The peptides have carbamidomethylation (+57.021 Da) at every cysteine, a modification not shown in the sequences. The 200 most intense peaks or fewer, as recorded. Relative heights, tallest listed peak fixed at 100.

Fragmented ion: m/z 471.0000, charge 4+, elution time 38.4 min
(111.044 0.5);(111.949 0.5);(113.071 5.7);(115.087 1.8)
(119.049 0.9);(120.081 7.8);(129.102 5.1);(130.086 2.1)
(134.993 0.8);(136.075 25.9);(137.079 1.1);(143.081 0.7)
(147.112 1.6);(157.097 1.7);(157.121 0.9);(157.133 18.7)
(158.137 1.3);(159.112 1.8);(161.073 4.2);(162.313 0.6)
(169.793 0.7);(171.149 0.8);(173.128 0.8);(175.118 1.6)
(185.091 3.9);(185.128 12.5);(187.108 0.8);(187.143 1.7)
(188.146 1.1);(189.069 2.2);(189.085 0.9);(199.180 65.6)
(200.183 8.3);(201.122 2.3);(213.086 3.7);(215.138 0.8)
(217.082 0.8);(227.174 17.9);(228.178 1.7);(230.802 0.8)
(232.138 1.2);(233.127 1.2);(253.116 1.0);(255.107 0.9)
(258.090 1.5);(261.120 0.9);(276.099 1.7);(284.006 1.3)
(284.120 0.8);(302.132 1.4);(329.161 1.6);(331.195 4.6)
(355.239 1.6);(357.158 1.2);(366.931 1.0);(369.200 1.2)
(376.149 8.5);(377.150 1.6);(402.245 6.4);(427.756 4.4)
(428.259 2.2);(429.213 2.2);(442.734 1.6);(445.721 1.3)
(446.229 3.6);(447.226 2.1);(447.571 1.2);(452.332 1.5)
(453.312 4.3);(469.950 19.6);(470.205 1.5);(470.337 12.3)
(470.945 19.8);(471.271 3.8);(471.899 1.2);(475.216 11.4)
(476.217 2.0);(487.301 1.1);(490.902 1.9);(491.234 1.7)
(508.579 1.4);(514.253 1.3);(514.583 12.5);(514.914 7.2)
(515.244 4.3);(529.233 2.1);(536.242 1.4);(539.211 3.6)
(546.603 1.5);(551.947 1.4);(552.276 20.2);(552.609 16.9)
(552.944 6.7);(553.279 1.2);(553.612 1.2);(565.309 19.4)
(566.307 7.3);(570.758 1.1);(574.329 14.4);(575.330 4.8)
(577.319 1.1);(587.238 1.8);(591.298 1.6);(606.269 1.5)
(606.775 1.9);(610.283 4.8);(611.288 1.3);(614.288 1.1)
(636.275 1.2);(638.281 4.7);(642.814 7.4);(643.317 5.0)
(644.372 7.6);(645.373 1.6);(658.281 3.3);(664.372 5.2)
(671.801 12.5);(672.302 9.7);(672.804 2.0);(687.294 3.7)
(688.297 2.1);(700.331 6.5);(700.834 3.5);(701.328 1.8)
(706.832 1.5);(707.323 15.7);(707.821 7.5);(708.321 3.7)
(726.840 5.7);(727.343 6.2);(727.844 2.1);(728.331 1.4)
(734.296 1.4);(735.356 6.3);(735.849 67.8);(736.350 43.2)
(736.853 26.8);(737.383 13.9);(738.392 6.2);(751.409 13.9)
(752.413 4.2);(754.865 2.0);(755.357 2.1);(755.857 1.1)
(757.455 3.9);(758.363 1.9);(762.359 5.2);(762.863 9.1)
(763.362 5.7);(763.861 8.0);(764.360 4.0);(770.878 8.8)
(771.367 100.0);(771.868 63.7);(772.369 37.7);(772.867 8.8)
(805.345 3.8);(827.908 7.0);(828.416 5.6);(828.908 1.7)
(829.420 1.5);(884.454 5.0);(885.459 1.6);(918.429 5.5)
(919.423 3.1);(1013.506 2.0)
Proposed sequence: LILAAN[Deamidated]RDEFYSRPSK
Posterior probability: 99%
Intensity explained: 67% | Protein: Transport and Golgi organization protein 2 homolog (TANGO2, Q6ICL3) | Position in protein: 20-35 | Protein's organism: Homo sapiens | Precursor neutral mass: 1879.971 Da | Stretches of unproven order: R7-D8, P14-S15
Ions assigned: 147.112 y_1; 331.195 y_3; 487.301 y_4; 574.329 y_5; 737.383 y_6; 369.200 y_6^2; 884.454 y_7; 442.734 y_7^2; 1013.506 y_8; 642.814 y_10^2; 700.331 y_11^2; 735.849 y_12^2; 490.902 y_12^3; 771.367 y_13^2; 514.583 y_13^3; 827.908 y_14^2; 552.276 y_14^3; 227.174 b_2; 129.102 y_1-H2O; 130.086 y_1-NH3; 157.097 y_3-H2O^2; 726.840 y_12-H2O^2; 727.343 y_12-NH3^2; 762.359 y_13-H2O^2; 762.863 y_13-NH3^2; 199.180 a_2; 115.087 AA-CO internal; 143.081 AA internal; 157.133 LA-CO internal; 185.091 PS internal; 185.128 LA internal; 120.081 Imm-F; 136.075 Imm-Y; 137.079 Imm-Y 13C; 158.137 LA-CO internal 13C; 200.183 a_2 13C; 228.178 b_2 13C; 491.234 y_12^3 13C; 514.914 y_13^3 13C; 515.244 y_13^3 13C2; 552.609 y_14^3 13C; 552.944 y_14^3 13C2; 553.279 y_14^3 13C3; 575.330 y_5 13C; 643.317 y_10^2 13C; 700.834 y_11^2 13C; 727.844 y_12-NH3^2 13C; 736.350 y_12^2 13C; 736.853 y_12^2 13C2; 738.392 y_6 13C; 763.362 y_13-NH3^2 13C; 763.861 y_13-NH3^2 13C2; 764.360 y_13-NH3^2 13C3; 771.868 y_13^2 13C; 772.369 y_13^2 13C2; 772.867 y_13^2 13C3; 828.416 y_14^2 13C; 885.459 y_7 13C

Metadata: Organism: Homo sapiens. Proteolysis: trypsin. The data were collected using HCD fragmentation.